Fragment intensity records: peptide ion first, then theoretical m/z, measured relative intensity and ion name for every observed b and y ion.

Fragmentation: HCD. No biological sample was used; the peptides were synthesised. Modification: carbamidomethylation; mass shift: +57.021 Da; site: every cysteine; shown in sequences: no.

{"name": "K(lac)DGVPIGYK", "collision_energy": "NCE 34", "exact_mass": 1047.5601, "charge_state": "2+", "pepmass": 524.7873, "mz": [147.113, 289.171, 310.176, 316.150, 367.198, 373.172, 472.240, 480.282, 569.293, 577.334, 676.403, 682.377, 733.424, 739.398, 848.451], "I": [15, 1, 9, 24, 37, 33, 9, 7, 2, 100, 5, 1, 41, 1, 41], "annotation": ["y(1)", "y(5)^2", "y(2)", "b(2)", "y(3)", "b(3)", "b(4)", "y(4)", "b(5)", "y(5)", "y(6)", "b(6)", "y(7)", "b(7)", "y(8)"]}

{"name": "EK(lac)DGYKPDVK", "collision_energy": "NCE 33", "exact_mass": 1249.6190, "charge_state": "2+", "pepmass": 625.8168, "mz": [147.113, 246.181, 330.166, 361.208, 445.193, 458.261, 461.237, 502.214, 561.295, 586.356, 665.278, 749.419, 793.373, 806.441, 921.468, 1005.452, 1104.521, 1121.584], "I": [49, 100, 19, 6, 4, 64, 5, 3, 7, 19, 6, 6, 4, 29, 51, 30, 7, 3], "annotation": ["y(1)", "y(2)", "b(2)", "y(3)", "b(3)", "y(4)", "y(8)^2", "b(4)", "y(9)^2", "y(5)", "b(5)", "y(6)", "b(6)", "y(7)", "y(8)", "b(8)", "b(9)", "y(9)"]}

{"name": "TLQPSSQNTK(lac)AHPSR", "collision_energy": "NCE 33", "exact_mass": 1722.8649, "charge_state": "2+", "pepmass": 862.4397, "mz": [175.119, 215.139, 359.204, 496.263, 567.300, 691.345, 982.506, 1110.565, 1197.597, 1284.629, 1381.682], "I": [11, 15, 54, 14, 11, 56, 10, 8, 12, 11, 100], "annotation": ["y(1)", "b(2)", "y(3)", "y(4)", "y(5)", "y(12)^2", "y(8)", "y(9)", "y(10)", "y(11)", "y(12)"]}

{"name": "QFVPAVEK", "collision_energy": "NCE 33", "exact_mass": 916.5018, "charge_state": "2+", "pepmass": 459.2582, "mz": [147.113, 272.160, 276.134, 276.155, 375.203, 375.224, 446.261, 472.255, 543.314, 642.382, 789.451], "I": [24, 29, 9, 22, 4, 18, 17, 5, 100, 21, 4], "annotation": ["y(1)", "y(5)^2", "b(2)", "y(2)", "b(3)", "y(3)", "y(4)", "b(4)", "y(5)", "y(6)", "y(7)"]}

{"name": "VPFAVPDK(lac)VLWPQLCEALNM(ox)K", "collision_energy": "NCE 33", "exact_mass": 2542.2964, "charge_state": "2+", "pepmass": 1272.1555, "mz": [147.113, 197.128, 294.148, 344.197, 408.191, 415.234, 514.302, 592.312, 926.498, 2023.036], "I": [10, 16, 6, 9, 8, 100, 23, 7, 12, 9], "annotation": ["y(1)", "b(2)", "y(2)", "b(3)", "y(3)", "b(4)", "b(5)", "y(5)", "b(8)", "b(17)"]}

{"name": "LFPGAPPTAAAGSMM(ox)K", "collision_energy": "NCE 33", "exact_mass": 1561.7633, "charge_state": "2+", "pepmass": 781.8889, "mz": [147.113, 261.160, 294.148, 486.271, 490.731, 539.257, 640.279, 651.813, 711.316, 782.354, 980.454, 1077.507, 1205.565, 1302.618], "I": [13, 6, 4, 5, 5, 100, 6, 24, 6, 16, 22, 47, 6, 14], "annotation": ["y(1)", "b(2)", "y(2)", "b(5)", "y(10)^2", "y(11)^2", "y(6)", "y(14)^2", "y(7)", "y(8)", "y(10)", "y(11)", "y(13)", "y(14)"]}

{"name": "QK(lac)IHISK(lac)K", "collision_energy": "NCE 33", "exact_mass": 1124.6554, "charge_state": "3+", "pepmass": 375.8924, "mz": [147.113, 274.176, 290.166, 329.182, 342.706, 347.229, 399.248, 434.261, 442.266, 490.282, 499.306, 547.345, 579.325, 684.404, 779.441, 797.488], "I": [26, 1, 2, 4, 59, 38, 11, 100, 2, 20, 5, 53, 2, 17, 1, 2], "annotation": ["y(1)", "y(4)^2", "b(4)^2", "b(2)", "y(5)^2", "y(2)", "y(6)^2", "y(3)", "b(3)", "b(7)^2", "y(7)^2", "y(4)", "b(4)", "y(5)", "b(6)", "y(6)"]}

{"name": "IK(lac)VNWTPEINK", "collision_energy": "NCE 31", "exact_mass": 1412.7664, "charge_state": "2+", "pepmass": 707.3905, "mz": [147.113, 261.156, 314.207, 374.240, 413.276, 444.235, 503.282, 527.319, 600.335, 634.338, 701.383, 713.398, 814.446, 887.462, 911.499, 1001.505, 1040.541, 1100.573, 1153.625, 1300.690], "I": [74, 27, 100, 11, 25, 4, 5, 9, 80, 2, 24, 5, 1, 15, 1, 38, 1, 59, 4, 2], "annotation": ["y(1)", "y(2)", "b(2)", "y(3)", "b(3)", "y(7)^2", "y(4)", "b(4)", "y(5)", "b(10)^2", "y(6)", "b(5)", "b(6)", "y(7)", "b(7)", "y(8)", "b(8)", "y(9)", "b(9)", "y(10)"]}